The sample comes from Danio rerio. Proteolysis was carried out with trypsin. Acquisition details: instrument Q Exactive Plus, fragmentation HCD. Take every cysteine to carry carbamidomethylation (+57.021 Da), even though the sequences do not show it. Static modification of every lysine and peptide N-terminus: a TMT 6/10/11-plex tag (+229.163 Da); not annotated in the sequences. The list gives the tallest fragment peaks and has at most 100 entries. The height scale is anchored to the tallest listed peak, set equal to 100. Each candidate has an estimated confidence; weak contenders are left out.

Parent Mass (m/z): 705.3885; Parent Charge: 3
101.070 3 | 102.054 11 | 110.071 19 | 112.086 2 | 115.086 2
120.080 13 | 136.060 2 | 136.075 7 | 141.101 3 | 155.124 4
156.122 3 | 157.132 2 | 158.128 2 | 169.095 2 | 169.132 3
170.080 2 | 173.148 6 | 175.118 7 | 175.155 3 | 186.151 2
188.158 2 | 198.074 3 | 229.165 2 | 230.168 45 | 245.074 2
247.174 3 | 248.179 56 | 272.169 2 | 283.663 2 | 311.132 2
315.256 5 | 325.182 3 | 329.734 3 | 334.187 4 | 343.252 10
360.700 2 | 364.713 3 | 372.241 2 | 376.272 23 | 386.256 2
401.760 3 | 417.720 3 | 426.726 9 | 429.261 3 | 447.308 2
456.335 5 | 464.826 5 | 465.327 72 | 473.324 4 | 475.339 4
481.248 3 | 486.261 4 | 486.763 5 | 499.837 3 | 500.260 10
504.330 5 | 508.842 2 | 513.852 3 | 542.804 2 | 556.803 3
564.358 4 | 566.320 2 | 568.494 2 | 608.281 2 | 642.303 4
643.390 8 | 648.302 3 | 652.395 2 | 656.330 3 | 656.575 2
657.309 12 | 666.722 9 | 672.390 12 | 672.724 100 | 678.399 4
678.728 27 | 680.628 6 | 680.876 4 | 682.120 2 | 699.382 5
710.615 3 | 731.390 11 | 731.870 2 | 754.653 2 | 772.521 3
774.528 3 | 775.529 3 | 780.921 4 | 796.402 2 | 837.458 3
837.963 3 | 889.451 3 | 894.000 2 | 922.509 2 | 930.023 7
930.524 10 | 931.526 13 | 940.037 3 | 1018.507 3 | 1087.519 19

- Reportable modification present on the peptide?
  Yes, report phosphorylation on S8.

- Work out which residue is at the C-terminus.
  It is lysine (K).

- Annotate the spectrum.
  * 376.272 = y1 +K
* 475.339 = y2 +V
* 465.327 = y4++ +PK
* 343.252 = b1 +L
* 456.335 = b2 +L
* 731.390 = b4 +CD
* 889.451 = b6 +GT
* 1018.507 = b7 +E
* 499.837 = y5-H3PO4++
* 564.358 = y6-H3PO4++
* 643.390 = y8-H3PO4++
* 780.921 = y10-H3PO4++
* 837.458 = y11-H3PO4++
* 1087.519 = b8-H3PO4
* 315.256 = a1
* 672.724 = parent-H3PO4+++
* 699.382 = parent-H2O+++
* 102.054 = Imm-E
* 230.168 = tag ion
* 837.963 = y11-H3PO4++ 13C

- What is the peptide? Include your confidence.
  LLCDGTES(+79.97)PKVK [almost certain]

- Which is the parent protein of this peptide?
  Zinc phosphodiesterase ELAC protein 2 (elac2, F1QHE2), residues 604 to 615.

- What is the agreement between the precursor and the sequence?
  Since the calculated m/z is 705.3894, the error works out to -1.2 ppm.

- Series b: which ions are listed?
  b1, b2, b4, b6 and b7.